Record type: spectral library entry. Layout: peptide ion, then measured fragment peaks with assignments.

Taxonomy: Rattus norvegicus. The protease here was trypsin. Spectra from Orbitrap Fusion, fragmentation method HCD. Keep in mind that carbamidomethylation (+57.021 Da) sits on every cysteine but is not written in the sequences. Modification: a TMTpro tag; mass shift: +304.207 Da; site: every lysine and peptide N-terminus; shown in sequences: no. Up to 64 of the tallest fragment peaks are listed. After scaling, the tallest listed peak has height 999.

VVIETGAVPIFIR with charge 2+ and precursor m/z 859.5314
[
120.081,80 immonium F
136.076,134
158.093,67 y1-NH3
175.119,379 y1
183.150,128
211.144,121
230.171,160
233.181,57
258.145,95
271.141,98
286.140,140
304.231,66
305.215,391 intact tag
312.156,58
323.225,53
342.177,102
348.257,110
349.711,61
358.213,135 int. PIF
376.288,365 a1
385.209,69
390.304,181
404.283,559 b1
418.246,55 y3-NH3
418.299,763
451.320,165
452.283,99
472.288,146
489.372,71
490.376,124
503.352,280 b2
517.368,701
519.347,66
530.326,84
571.310,68
602.455,55
603.459,95
616.436,138 b3
628.382,76 y5-NH3
630.451,466
631.455,999
645.410,217 y5
721.361,99
721.399,56
744.539,258
745.478,73 b4
767.404,111
787.462,67
866.475,65
872.536,77 y8
973.584,300 y9
1073.651,61 b8
1102.626,148 y10
1215.712,92 y11
1314.777,168 y12
1488.887,70
1540.888,55
1556.910,128
1557.918,210
1559.923,83
1560.932,175
1561.929,194
1562.934,231
1563.936,260
]
Confidence: 99%

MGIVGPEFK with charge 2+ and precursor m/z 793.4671
[
120.081,74 immonium F
136.076,129
143.118,36
155.082,51 int. GP
156.077,54
173.150,44
175.119,82
175.157,63
222.158,35
230.171,516
233.181,99
248.194,92
276.217,43
284.125,52 int. GPE
293.195,36
301.569,79
304.231,51
305.215,475 intact tag
323.225,200
348.257,47
369.225,42
376.288,81
388.288,136
390.304,37
404.283,244
408.260,267 a1
418.299,55
436.255,453 b1
451.320,628 y1
493.277,999 b2
562.353,41
577.299,67
578.366,579 a3
595.323,39
598.389,293 y2
606.361,950 b3
606.389,47
633.390,49
634.373,106
652.341,35
666.361,35
667.361,52
677.436,109 a4
705.430,429 b4
709.421,45 y3-H2O
721.782,62
723.378,40
724.382,45
725.383,67
727.432,42 y3
747.459,46
751.411,38
762.451,157 b5
824.485,278 y4
881.507,481 y5
980.572,165 y6
988.547,68 b7
1135.616,34 b8
1136.615,38 b8 M+1
1150.680,40 y8
1425.789,48
1427.804,36
1428.804,81
1429.807,101
]
Confidence: 99%

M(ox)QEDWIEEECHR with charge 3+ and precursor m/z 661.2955
[
158.092,51 y1-NH3
159.092,999 immonium W
175.119,379 y1
187.087,73
212.944,61
212.950,47
226.629,39
227.066,31
230.170,70
235.142,39
241.082,134
252.146,66
255.149,39
258.109,30 int. QE
272.176,53
274.119,48
284.103,50
295.151,48 y2-NH3
298.097,52 int. CH
305.214,151 intact tag
312.178,118 y2
314.666,42
323.204,30
323.225,47
348.257,32
355.125,33
360.256,51
372.180,32 int. IEE
376.251,76
388.251,195
388.287,30
405.277,41
421.166,49 y6-H2O(2+)
451.320,112
452.250,355 b1
455.182,42 y3-NH3
469.277,35
472.208,202 y3
473.733,50
491.278,74
508.342,155
516.310,94 b2-CH4SO
562.316,72
580.309,120 b2
601.251,189 y4
645.353,84 b3-CH4SO
645.398,31
709.352,79 b3
712.283,57 y5-H2O
730.294,259 y5
749.375,91
759.377,31
760.380,506 b4-CH4SO
781.293,32
820.412,38
824.378,435 b4
841.326,113 y6-H2O
859.336,491 y6
918.464,58
946.460,66 b5-CH4SO
972.420,166 y7
982.462,42 a5
1010.457,87 b5
1158.499,52 y8
]
Confidence: 99%

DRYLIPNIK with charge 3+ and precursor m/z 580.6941
[
120.081,125
136.076,316 immonium Y
147.113,107
159.125,121
167.081,96
175.119,110
212.103,604
222.157,196
230.170,555
288.675,415 b2(2+)
293.194,269
295.194,165
305.214,323 intact tag
323.225,183
325.187,176 int. IPN
370.206,173 b3(2+)
388.288,195
406.280,130
412.751,427
420.241,284 b1
426.748,243 b4(2+)
451.320,999 y1
469.293,349
483.290,129 b5(2+)
546.338,140 int. RYLI
559.316,199 b2-NH3
564.404,350 y2
588.838,296 b7(2+)
600.347,102
617.374,278
661.421,121 y3-NH3
678.447,203 y3
694.389,155
718.433,98
722.379,548 b3-NH3
775.500,659 y4
779.454,125
781.456,130
782.962,96
783.963,115
791.474,341
791.975,427
808.450,112
809.450,118
824.495,290 a4
835.464,427 b4-NH3
852.490,338 b4
937.579,641 a5
948.546,172 b5-NH3
965.574,427 b5
1162.705,136
1163.708,153
1164.709,183
1176.668,307 b7
1261.766,184
1354.791,95
1406.786,199
1408.795,214
1409.797,223
1423.814,661
1425.820,580
1427.815,522
1451.812,105
1453.815,135
]
Confidence: 99%